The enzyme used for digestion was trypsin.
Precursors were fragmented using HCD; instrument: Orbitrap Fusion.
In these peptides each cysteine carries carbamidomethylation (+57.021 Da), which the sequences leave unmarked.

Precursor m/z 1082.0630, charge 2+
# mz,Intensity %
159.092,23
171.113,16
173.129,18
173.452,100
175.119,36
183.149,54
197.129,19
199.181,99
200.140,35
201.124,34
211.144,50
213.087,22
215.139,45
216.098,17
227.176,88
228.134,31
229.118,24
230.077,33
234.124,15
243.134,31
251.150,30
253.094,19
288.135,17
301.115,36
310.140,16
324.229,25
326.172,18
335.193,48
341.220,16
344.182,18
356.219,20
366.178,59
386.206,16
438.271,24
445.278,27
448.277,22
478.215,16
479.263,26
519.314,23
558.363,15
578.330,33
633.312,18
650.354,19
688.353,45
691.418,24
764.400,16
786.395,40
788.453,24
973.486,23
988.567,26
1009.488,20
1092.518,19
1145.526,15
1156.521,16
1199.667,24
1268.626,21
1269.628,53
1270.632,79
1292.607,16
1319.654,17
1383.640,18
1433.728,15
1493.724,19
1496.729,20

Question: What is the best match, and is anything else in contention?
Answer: ILETPILNIM[Oxidation]NMNMAISTK
Est. probability: 95%

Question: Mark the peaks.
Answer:
199.18  a2
227.18  b2
324.23  internal-PIL
326.17  internal-LET-H2O
335.19  y3
341.22  internal-ILN
344.18  internal-LET
356.22  b3
438.27  internal-PILN
448.28  y4
519.31  y5
650.35  y6
764.40  y7
1009.49  y9
1092.52  y10-CH4SO
1156.52  y10
1319.65  y12-CH4SO
1383.64  y12
1496.73  y13

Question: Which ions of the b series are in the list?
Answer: b2 and b3.

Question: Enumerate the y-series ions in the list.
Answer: y3, y4, y5, y6, y7, y9, y10, y12 and y13.